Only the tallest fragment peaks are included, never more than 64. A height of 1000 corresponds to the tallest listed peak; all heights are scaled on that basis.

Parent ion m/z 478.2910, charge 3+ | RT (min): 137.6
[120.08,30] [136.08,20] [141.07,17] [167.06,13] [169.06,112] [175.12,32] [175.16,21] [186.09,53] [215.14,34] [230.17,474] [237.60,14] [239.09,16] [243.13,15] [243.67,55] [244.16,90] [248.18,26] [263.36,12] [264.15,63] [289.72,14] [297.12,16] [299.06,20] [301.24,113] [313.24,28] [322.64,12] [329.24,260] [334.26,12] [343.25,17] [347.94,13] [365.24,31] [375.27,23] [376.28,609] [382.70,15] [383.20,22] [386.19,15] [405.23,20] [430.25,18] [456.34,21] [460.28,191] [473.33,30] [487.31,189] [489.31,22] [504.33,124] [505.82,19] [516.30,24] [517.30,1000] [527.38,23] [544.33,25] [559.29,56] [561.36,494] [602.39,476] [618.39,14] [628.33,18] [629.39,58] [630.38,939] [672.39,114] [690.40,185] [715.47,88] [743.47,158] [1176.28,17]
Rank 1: [TMT6plex]-VMGLIEGQK[TMT6plex]
Probability: 99%
Chemical formula: C58[13C]8H115N13[15N]2O17S | Bond coverage: 8 of 8 | Observed mass: 1431.851 Da
Ions assigned: internal GQ 186.09, internal IE-CO 215.14, whole tag 230.17, internal IE 243.13, y2-NH3++ 244.16, a1 301.24, b1 329.24, y1 376.28, b2 460.28, a3 489.31, y2 504.33, b3 517.30, y3-NH3 544.33, y3 561.36, a4 602.39, b4 630.38, y4-H2O 672.39, y4 690.40, a5 715.47, b5 743.47

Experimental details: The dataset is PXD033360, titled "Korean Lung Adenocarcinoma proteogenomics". The sample was prepared from Homo sapiens. Enzyme: trypsin. Acquisition details: instrument Q Exactive, fragmentation HCD.